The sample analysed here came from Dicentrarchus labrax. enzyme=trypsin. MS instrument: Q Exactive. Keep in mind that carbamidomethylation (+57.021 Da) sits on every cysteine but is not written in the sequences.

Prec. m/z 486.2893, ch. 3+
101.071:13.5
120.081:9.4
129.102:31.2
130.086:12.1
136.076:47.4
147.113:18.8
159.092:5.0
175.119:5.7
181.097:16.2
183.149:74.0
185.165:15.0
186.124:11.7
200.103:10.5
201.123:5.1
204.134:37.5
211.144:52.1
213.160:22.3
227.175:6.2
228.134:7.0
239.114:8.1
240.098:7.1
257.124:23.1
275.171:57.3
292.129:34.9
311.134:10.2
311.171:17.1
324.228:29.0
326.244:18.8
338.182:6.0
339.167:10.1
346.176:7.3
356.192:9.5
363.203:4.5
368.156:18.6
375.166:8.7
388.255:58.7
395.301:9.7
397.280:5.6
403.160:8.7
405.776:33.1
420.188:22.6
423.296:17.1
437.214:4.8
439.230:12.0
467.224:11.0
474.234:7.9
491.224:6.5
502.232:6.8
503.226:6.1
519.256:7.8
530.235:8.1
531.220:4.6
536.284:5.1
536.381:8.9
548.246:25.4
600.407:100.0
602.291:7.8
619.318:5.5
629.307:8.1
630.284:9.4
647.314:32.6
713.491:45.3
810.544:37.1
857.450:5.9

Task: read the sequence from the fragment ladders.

Since the precursor at m/z 486.2893 has charge 3+, its neutral mass is 1455.846 Da.

Starting from water plus a proton (19.018), the y series reads from the C-terminus:
y1 147.113: +128.095 = K
y2 204.134: +57.021 = G
y3 275.171: +71.037 = A
y4 388.255: +113.084 = L/I
y6 600.407: +212.152 = possibly L/I + V (order not shown)
y7 713.491: +113.084 = L/I
y8 810.544: +97.053 = P
From the last y ion up to MH+: 646.31 = an unread stretch

The b ions, taken from the N-terminus, build up from a proton (1.007):
b2 292.129: +291.122 = possibly Q + Y (order not shown)
b3 420.188: +128.059 = Q
b4 491.224: +71.036 = A
b5 548.246: +57.022 = G
b6 647.314: +99.068 = V
b8 857.450: +210.136 = possibly L/I + P (order not shown)

Together the steps give <291.122>QAGVPL<212.152>LAGK, with each open stretch written as its mass. Any L could be I.

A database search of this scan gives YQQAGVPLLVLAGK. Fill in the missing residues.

291.122 Da is YQ, whose residues add up to 291.122.
212.152 Da is LV, whose residues add up to 212.152.
Peptide mass: 1455.845 Da (calculated).

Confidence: secure, 99%
Annotated peaks: {"immonium Q": 101.07, "y1-H2O": 129.10, "y1-NH3": 130.09, "immonium Y": 136.08, "y1": 147.11, "int(PL-CO)": 183.15, "int(LV-CO)": 185.17, "y2-H2O": 186.12, "int(QA)": 200.10, "y2": 204.13, "int(PL)": 211.14, "int(LV)": 213.16, "int(LL)": 227.18, "int(AGV)": 228.13, "int(QQ)": 257.12, "y3": 275.17, "b2": 292.13, "int(PLL)": 324.23, "int(LLV)": 326.24, "int(QAGV)": 356.19, "y4": 388.26, "int(LVLA)": 397.28, "b3-NH3": 403.16, "y8^2": 405.78, "b3": 420.19, "int(VPLL)": 423.30, "b4": 491.22, "b5-H2O": 530.24, "b5-NH3": 531.22, "int(PLLVL)": 536.38, "b5": 548.25, "y6": 600.41, "a6": 619.32, "b6-H2O": 629.31, "b6-NH3": 630.28, "b6": 647.31, "y7": 713.49, "y8": 810.54, "b8": 857.45}